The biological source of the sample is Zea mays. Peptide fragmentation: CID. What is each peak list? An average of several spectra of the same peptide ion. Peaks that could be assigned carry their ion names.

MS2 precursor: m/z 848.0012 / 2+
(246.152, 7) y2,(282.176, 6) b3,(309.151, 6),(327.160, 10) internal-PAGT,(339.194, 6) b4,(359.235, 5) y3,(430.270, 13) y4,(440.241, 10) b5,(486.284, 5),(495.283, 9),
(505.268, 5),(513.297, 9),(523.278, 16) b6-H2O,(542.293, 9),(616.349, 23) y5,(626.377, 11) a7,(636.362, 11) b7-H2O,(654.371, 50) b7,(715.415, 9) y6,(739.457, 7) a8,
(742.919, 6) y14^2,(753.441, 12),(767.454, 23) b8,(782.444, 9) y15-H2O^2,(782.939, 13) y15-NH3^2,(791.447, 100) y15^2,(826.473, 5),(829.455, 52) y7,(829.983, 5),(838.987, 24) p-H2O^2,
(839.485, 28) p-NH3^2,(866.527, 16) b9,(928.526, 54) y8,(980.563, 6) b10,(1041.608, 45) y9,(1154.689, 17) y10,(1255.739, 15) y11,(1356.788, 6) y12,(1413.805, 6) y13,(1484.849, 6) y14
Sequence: IPAGTTLLVNVWAIAR
Confidence: secure
Other candidates: none found
Modified residues: none
Order taken from the database: A15-R16